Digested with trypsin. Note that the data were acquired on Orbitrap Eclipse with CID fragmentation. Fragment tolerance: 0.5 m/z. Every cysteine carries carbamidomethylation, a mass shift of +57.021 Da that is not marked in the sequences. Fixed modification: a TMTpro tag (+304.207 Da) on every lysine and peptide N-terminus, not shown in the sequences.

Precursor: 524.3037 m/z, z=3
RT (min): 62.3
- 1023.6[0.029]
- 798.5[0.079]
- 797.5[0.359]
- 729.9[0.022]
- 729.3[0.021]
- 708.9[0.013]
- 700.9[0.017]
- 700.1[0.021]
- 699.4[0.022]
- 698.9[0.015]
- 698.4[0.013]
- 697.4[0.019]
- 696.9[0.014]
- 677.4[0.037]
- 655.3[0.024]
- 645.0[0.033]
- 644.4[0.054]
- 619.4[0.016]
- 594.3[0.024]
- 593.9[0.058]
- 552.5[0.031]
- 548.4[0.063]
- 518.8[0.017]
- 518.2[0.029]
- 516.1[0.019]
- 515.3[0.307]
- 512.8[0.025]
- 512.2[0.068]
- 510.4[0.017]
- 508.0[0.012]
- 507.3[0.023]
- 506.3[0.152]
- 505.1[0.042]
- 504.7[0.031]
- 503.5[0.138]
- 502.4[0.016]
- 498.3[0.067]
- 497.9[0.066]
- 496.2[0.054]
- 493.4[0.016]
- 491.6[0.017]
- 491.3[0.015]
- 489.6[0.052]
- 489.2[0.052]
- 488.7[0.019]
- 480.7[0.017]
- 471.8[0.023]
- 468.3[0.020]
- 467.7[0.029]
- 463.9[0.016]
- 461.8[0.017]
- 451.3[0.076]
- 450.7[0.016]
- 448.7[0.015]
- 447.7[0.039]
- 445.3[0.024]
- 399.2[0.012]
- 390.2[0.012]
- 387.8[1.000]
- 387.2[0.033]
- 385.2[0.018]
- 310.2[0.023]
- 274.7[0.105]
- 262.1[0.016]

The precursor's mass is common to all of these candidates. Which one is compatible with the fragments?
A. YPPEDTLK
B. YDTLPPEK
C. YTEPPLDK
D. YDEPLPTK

YDTLPPEK, labeled B.

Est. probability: 0.85
Ion assignments: y1 (451.3), y3 (677.4), y4^2 (387.8), b1 (468.3), b4 (797.5), b5^2 (447.7), b4+i (798.5)